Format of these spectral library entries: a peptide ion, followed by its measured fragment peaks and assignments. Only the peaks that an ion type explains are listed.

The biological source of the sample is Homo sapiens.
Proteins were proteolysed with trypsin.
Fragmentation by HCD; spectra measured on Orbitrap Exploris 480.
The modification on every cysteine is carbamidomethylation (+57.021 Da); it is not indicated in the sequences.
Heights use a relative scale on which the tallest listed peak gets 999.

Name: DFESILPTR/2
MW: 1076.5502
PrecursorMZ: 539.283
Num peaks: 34
120.081 325 F immonium
171.113 14 int. PT-28
173.129 25 int. SI-28
175.119 138 y1
183.149 28 int. LP-28
189.087 14 int. ES-28
199.072 31 int. ES-18
199.109 14 int. PT
201.124 36 int. SI
211.145 18 int. LP
217.083 27 int. ES
235.108 999 a2
245.092 34 b2-18
249.124 23 int. FE-28
263.103 297 b2
276.167 16 y2
277.118 31 int. FE
312.155 29 int. ESI-18
330.166 15 int. ESI
356.193 129 y3-17
364.151 18 a3
373.220 407 y3
374.135 18 b3-18
392.146 70 b3
461.167 113 b4-18
469.278 22 y4-17
479.176 33 b4
486.304 382 y4
574.251 22 b5-18
599.388 184 y5
668.409 15 y6-18
686.420 657 y6
797.451 100 y7-18
815.462 497 y7
Estimated probability: 0.99

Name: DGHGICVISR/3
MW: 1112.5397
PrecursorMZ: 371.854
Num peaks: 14
133.043 333 C(cam) immonium
158.093 112 y1-17
175.119 648 y1
245.125 161 y2-17
262.151 623 y2
310.115 119 b3
357.225 62 y3-18
367.137 319 b4
375.236 999 y3
452.227 113 a5
474.304 424 y4
480.220 388 b5
640.251 352 b6
739.318 63 b7
Estimated probability: 0.99

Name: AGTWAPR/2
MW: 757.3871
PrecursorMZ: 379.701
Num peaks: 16
129.066 163 b2
158.093 166 y1-17
159.092 224 W immonium
175.119 999 y1
230.114 80 b3
255.146 120 y2-17
256.635 92 y4-17^2+
272.173 470 y2
335.178 463 y6-18^2+
343.210 758 y3
370.695 115 prec-18^2+
371.192 130 prec-17^2+
529.290 747 y4
630.336 144 y5
669.351 114 y6-18
687.358 205 y6
Estimated probability: 0.99

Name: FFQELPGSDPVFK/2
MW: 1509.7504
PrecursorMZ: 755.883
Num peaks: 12
120.081 914 F immonium
129.102 377 y1-18
147.113 162 y1
267.150 264 a2
294.182 123 y2
295.144 125 b2
423.203 153 b3
490.303 423 y4
552.244 171 b4
802.385 434 b7-17
846.437 999 y8
959.522 162 y9
Estimated probability: 0.99